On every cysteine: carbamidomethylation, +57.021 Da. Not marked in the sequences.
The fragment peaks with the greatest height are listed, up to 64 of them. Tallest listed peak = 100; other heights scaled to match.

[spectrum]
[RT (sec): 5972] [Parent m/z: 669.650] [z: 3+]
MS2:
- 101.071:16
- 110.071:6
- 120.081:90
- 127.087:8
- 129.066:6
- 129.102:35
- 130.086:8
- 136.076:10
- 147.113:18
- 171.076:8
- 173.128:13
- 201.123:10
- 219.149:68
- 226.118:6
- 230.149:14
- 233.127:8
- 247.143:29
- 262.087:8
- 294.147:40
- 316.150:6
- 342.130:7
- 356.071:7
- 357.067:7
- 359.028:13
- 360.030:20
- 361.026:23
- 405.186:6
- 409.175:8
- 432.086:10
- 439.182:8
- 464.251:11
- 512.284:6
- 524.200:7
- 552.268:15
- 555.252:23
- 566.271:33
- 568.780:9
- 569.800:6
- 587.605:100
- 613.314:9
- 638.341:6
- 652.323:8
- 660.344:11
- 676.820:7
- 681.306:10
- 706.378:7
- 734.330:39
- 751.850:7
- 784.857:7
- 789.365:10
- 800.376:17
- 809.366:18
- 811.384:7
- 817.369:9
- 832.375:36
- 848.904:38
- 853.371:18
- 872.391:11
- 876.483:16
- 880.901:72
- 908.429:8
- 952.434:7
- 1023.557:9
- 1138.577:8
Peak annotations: 147.113 y1; 294.147 y2; 409.175 y3; 524.200 y4; 853.371 y7; 952.434 y8; 832.375 y14^2+; 555.252 y14^3+; 880.901 y15^2+; 587.605 y15^3+; 247.143 b2; 129.102 y1-H2O; 130.086 y1-NH3; 230.149 y2-CH4SO; 800.376 y14-CH4SO^2+; 848.904 y15-CH4SO^2+; 872.391 y15-NH3^2+; 219.149 a2; 342.130 int. PDE; 439.182 int. PPDE; 552.268 int. PPDEI; 681.306 int. PPDEIE; 101.071 Imm-Q; 120.081 Imm-F
Top hit: VFPPDEIEQVSNKDDM(ox)K 0.99
Formula: C86H135N21O32S; Monoisotopic mass: 2005.9303 Da; Share of listed intensity explained: 62%; Backbone bonds with an ion: 8 of 16; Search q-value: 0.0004; Protein match: Mitochondrial carrier homolog 1 (MTCH1, Q9NZJ7); Measured neutral mass: 2005.928 Da

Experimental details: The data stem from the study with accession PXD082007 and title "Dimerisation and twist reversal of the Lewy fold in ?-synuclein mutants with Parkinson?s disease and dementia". Organism: Homo sapiens. Sample conditions: material: brain; extract: sarkosyl-insoluble fraction; method: label-free LC-MS/MS, Q Exactive Plus. Enzyme used for proteolysis: trypsin. Fragmentation by HCD.